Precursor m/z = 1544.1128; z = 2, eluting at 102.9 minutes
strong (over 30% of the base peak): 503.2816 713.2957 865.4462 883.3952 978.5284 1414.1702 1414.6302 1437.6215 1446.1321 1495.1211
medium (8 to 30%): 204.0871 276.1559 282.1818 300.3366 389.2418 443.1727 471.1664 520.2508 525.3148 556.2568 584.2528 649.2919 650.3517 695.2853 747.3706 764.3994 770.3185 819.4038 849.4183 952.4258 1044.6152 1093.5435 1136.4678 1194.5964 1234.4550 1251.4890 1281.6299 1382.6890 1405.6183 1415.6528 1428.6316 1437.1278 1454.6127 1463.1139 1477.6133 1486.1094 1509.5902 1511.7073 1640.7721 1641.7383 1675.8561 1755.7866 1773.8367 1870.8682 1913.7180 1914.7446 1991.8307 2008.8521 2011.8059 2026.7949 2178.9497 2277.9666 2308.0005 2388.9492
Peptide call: M(ox)ADHLEGLS(ph)S(ph)DDEETSTDITNFNLEK
Conf.: firm, 99%
Mods: oxidation on M1, phosphorylation on S9 and phosphorylation on S10 | Calculated mass: 3086.1989 Da | Precursor error: +3.9 ppm | Share of listed intensity explained: 48% | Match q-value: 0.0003 | Species: Homo sapiens | Residues the ladder does not order: M1-H4, S9-D11, E25-K26
Fragment ions: y2 at 276.1559 | y3 at 389.2418 | y4 at 503.2816 | y5 at 650.3517 | y6 at 764.3994 | y7 at 865.4462 | y8 at 978.5284 | y9 at 1093.5435 | y10 at 1194.5964 | y11 at 1281.6299 | y12 at 1382.6890 | y13 at 1511.7073 | y14 at 1640.7721 | y15 at 1755.7866 | b4 at 471.1664 | b5 at 584.2528 | b6 at 713.2957 | b7 at 770.3185 | b8 at 883.3952 | y6-17 at 747.3706 | b5-64 at 520.2508 | b6-64 at 649.2919 | b6-18 at 695.2853 | b8-64 at 819.4038 | b9-98 at 952.4258 | b11-98 at 1234.4550 | a4 at 443.1727 | a5 at 556.2568 | prec-98^2+ at 1495.1211

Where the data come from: Sample species: Homo sapiens. The proteins underwent trypsin digestion. MS2 spectra: HCD, acquired on Q Exactive HF-X.